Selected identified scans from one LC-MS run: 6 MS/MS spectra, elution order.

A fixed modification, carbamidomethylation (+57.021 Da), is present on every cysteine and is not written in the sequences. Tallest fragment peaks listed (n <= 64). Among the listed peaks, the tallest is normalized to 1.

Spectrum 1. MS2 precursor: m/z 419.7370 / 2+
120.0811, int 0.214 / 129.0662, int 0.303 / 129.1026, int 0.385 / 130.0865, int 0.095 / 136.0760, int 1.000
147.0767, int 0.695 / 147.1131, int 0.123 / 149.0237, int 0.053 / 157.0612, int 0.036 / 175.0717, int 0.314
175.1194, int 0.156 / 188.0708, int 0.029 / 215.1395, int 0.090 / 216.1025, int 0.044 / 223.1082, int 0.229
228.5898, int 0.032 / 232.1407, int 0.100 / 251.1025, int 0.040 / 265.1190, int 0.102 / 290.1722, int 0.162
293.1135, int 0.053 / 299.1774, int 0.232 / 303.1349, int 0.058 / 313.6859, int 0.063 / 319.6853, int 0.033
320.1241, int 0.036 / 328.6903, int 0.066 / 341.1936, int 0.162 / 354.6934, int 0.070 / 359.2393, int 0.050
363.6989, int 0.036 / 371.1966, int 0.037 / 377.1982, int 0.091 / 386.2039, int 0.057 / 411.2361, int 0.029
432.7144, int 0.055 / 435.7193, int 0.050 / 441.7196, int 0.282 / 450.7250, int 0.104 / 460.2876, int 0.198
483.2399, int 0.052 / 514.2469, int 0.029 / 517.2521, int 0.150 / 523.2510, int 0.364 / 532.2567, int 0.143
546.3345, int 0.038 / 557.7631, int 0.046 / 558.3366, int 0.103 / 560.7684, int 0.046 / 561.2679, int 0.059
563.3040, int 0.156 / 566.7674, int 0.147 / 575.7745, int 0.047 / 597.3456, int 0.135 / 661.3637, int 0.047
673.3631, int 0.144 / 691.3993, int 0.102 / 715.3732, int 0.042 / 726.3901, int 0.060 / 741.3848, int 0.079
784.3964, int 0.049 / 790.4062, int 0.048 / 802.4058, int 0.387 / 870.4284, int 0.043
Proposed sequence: FKDSTIK (90%)
Source protein: CCR4-NOT transcription complex subunit 1 (CNOT1, A5YKK6) | Precursor neutral mass: 837.459 Da
Identified fragments: y_1-H2O (129.1026); Imm-F (120.0811); y_5 (563.3040); y_1 (147.1131); y_6 (691.3993); y_1-NH3 (130.0865); b_5-H2O (561.2679)

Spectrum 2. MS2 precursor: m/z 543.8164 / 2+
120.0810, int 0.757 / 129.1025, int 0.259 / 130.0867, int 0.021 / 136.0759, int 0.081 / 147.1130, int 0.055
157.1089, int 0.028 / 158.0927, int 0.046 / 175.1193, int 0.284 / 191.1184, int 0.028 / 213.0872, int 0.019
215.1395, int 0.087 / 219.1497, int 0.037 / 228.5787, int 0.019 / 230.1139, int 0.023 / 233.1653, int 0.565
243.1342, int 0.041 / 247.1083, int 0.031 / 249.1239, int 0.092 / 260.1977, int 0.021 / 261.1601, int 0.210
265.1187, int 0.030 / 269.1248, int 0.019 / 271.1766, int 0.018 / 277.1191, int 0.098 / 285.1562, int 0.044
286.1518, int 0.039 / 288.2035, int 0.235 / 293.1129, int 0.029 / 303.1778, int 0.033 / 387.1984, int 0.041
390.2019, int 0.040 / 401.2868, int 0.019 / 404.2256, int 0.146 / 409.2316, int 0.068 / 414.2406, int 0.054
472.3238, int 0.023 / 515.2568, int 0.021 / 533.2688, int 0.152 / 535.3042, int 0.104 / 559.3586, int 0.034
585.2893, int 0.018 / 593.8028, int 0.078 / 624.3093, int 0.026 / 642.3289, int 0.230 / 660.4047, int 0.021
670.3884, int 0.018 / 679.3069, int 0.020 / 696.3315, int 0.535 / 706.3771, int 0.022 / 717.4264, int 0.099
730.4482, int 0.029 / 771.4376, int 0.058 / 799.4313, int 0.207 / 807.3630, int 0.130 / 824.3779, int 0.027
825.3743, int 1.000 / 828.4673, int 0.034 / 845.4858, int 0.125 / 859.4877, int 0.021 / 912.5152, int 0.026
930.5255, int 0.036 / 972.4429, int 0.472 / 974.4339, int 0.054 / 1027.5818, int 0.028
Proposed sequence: RAEIISEIR (90%)
Source protein: 2'-5'-oligoadenylate synthase 3 (OAS3, Q9Y6K5) | Precursor neutral mass: 1085.618 Da
Identified fragments: y_1 (175.1193); y_2 (288.2035); b_7 (799.4313); prec-NH3++ (535.3042); a_7 (771.4376); y_1-NH3 (158.0927); y_8 (930.5255); y_6 (730.4482); y_1-H2O (157.1089); b_8 (912.5152); y_7 (859.4877); y_2-NH3 (271.1766); b_6 (670.3884)
Probably mixed in: IFEYETQR/2 at m/z 543.27, with b_2 (261.1601); y_2 (303.1778); b_3 (390.2019); y_3 (404.2256); y_4 (533.2688); y_5 (696.3315); y_6 (825.3743); y_7 (972.4429)

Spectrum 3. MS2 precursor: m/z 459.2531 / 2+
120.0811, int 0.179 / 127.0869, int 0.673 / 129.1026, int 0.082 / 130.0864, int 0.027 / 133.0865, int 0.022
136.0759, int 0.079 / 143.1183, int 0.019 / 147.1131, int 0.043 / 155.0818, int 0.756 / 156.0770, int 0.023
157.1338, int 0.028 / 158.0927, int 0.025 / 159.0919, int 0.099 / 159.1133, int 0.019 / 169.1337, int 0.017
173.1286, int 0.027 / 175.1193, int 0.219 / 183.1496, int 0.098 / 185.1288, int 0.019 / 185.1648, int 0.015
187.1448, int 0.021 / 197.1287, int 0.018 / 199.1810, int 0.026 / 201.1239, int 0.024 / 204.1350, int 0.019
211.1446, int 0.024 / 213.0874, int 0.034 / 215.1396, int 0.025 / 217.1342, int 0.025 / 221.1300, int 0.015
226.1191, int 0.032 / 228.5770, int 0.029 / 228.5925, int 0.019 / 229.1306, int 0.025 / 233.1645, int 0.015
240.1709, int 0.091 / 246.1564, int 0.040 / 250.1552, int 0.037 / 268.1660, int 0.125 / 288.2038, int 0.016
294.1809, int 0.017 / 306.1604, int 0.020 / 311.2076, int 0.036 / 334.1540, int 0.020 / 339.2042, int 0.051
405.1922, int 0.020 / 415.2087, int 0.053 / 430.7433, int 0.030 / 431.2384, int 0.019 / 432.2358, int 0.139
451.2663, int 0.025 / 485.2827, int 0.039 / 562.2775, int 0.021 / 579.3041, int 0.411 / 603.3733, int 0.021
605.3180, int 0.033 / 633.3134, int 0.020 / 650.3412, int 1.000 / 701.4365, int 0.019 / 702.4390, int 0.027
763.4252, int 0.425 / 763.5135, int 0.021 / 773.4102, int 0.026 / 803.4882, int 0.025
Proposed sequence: GPIAFWAR (99%)
Source protein: Melanoma-associated antigen D2 (MAGED2, Q9UNF1) | Precursor neutral mass: 916.492 Da
Identified fragments: y_5 (650.3412); b_2 (155.0818); a_2 (127.0869); y_6 (763.4252); y_4 (579.3041); y_1 (175.1193); Imm-F (120.0811); y_3 (432.2358); b_3 (268.1660); Imm-W (159.0919); int PI-CO (183.1496); a_3 (240.1709); y_3-NH3 (415.2087); b_4 (339.2042); y_2 (246.1564); b_3-H2O (250.1552); a_4 (311.2076); y_7++ (430.7433); int IA-CO (157.1338); y_1-NH3 (158.0927); y_2-NH3 (229.1306); int PI (211.1446); y_4-NH3 (562.2775); int FW-CO (306.1604); int FW (334.1540); int AFW (405.1922); y_5-NH3 (633.3134); int IA (185.1288)

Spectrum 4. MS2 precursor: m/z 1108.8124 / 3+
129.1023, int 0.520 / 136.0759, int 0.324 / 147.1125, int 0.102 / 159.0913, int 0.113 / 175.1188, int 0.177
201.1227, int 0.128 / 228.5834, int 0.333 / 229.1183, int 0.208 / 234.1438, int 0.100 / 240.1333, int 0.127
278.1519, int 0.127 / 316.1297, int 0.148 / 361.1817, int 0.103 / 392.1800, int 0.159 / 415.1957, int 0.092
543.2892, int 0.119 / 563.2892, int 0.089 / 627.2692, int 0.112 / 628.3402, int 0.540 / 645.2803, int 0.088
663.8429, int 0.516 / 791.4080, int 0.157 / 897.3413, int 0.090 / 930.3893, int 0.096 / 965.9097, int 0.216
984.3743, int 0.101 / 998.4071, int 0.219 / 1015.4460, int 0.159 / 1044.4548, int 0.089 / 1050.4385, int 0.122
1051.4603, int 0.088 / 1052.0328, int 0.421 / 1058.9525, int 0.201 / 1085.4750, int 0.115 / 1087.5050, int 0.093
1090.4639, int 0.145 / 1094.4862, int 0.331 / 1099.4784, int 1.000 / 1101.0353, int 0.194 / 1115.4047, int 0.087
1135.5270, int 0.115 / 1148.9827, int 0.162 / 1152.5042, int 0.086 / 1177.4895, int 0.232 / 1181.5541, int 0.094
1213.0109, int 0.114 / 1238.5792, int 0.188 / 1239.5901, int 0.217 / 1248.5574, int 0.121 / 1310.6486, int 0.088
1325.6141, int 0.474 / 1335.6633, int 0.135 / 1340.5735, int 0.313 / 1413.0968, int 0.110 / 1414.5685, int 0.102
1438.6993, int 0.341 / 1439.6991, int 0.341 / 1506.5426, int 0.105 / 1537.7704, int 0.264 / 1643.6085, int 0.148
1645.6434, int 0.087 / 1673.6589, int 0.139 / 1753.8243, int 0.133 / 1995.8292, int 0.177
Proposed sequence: LDGGSAGSPSAAGPGFPAALHDFEMSGNMSDDMK (90%)
Source protein: Microtubule cross-linking factor 2 (MTCL2, O94964) | Precursor neutral mass: 3323.415 Da
Identified fragments: y_1-H2O (129.1023); y_26++ (1340.5735); y_22++ (1177.4895); y_18++ (998.4071); b_2 (229.1183); y_18 (1995.8292); y_21++ (1148.9827); y_14 (1643.6085); a_2 (201.1227); y_2 (278.1519); int PAA (240.1333); y_23++ (1213.0109); b_8-H2O (627.2692); y_13 (1506.5426); y_1 (147.1125); y_9 (984.3743); y_8 (897.3413); b_8 (645.2803); y_10 (1115.4047)

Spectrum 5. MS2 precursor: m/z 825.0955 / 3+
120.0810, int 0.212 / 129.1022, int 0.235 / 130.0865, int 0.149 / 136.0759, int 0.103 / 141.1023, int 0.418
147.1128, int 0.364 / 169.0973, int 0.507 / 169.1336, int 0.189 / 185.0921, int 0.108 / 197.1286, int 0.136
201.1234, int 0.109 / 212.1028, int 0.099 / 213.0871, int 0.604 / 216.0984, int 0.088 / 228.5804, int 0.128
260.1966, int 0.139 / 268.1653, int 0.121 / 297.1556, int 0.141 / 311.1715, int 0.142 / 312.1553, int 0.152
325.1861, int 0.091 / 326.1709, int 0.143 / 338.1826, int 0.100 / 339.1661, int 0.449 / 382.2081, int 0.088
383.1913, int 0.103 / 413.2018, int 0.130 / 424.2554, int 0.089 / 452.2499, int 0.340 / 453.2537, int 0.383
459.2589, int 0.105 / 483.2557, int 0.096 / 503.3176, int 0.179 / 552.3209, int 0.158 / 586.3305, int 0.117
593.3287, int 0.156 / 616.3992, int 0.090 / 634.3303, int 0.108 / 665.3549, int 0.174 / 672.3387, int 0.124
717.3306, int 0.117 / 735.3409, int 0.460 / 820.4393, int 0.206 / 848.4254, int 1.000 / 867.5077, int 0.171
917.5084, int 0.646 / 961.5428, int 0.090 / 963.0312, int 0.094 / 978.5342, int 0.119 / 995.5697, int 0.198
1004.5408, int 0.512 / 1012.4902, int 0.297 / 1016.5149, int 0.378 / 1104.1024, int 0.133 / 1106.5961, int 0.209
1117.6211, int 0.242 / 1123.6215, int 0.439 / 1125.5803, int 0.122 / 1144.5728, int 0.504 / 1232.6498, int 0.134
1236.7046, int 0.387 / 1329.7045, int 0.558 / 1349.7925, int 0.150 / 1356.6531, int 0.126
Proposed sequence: (pyro)-QSLAQSHLPAQPDISPNIFEAVK (99%)
Source protein: Citron Rho-interacting kinase (CIT, O14578) | Precursor neutral mass: 2472.265 Da
Identified fragments: b_8 (848.4254); y_8 (917.5084); int PD (213.0871); y_12 (1329.7045); y_9 (1004.5408); b_11 (1144.5728); b_7 (735.3409); b_10 (1016.5149); y_1 (147.1128); y_10 (1117.6211); y_1-H2O (129.1022); Imm-F (120.0810); y_12++ (665.3549); y_5 (593.3287); b_3 (312.1553); y_1-NH3 (130.0865); int PDI (326.1709); int PAQ (297.1556); y_11 (1232.6498); int PDIS (413.2018); b_13 (1356.6531); int PNIFEA (672.3387); b_7-H2O (717.3306); int SL (201.1234); int SP (185.0921); y_8++ (459.2589); b_4 (383.1913); int SHL (338.1826); int PN (212.1028); int PNI (325.1861); int QS (216.0984)
Probably mixed in: APVNTAELTDLLIQQNHIGSVIK/3 at m/z 825.46, with b_2 (169.0973); y_2 (260.1966); b_3 (268.1653); b_4 (382.2081); b_5 (483.2557); y_5 (503.3176); y_6 (616.3992); y_8 (867.5077); b_10 (1012.4902); y_10 (1123.6215); b_11 (1125.5803); y_11 (1236.7046); y_12 (1349.7925)

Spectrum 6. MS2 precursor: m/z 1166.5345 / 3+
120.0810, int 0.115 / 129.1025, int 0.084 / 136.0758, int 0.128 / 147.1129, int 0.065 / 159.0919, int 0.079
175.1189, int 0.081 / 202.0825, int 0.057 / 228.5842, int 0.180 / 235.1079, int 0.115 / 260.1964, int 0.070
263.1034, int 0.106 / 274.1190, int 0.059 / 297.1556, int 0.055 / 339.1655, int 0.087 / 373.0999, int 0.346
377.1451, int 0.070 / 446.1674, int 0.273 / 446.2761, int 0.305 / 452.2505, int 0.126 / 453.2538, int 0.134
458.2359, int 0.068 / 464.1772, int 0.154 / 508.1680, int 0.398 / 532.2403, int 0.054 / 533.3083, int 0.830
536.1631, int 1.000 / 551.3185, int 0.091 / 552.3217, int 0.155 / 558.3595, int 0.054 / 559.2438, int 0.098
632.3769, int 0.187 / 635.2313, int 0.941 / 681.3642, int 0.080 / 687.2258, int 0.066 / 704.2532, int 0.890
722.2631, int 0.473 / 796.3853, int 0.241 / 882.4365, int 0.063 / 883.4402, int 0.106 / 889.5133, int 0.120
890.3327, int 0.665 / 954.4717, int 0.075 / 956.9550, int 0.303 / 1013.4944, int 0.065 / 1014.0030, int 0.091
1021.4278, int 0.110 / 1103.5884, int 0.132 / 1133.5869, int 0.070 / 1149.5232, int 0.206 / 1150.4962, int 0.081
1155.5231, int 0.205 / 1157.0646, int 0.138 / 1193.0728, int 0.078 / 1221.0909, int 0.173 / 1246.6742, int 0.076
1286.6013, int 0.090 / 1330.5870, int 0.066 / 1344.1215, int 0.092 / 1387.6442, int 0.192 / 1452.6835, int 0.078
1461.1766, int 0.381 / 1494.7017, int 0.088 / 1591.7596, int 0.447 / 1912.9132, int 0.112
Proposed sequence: DFNSIFSDMGAWTLPSHPPELPGPESETPGER (99%)
Source protein: HCLS1-associated protein X-1 (HAX1, O00165) | Precursor neutral mass: 3496.582 Da
Identified fragments: y_15 (1591.7596); y_27++ (1461.1766); y_18++ (956.9550); b_4-H2O (446.1674); y_15++ (796.3853); y_11 (1155.5231); y_26++ (1387.6442); y_23++ (1221.0909); b_4 (464.1772); y_21++ (1157.0646); a_2 (235.1079); Imm-F (120.0810); y_18 (1912.9132); b_2 (263.1034); b_5-H2O (559.2438); y_25++ (1344.1215); y_19++ isotope (1014.0030); y_24++ (1286.6013); y_14 (1494.7017); y_1 (175.1189); Imm-W (159.0919); b_3 (377.1451); y_4 (458.2359); y_19++ (1013.4944)

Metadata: Taxon: Homo sapiens. Recorded for this sample: material: stress granule immunoprecipitate; genotype: FUS P525L; treatment: anti-GFP pull-down (GFP-G3BP1); stress: sodium arsenite 0.5 mM. Protease: trypsin. Instrument used: Orbitrap Exploris 480. Fragmentation used: HCD.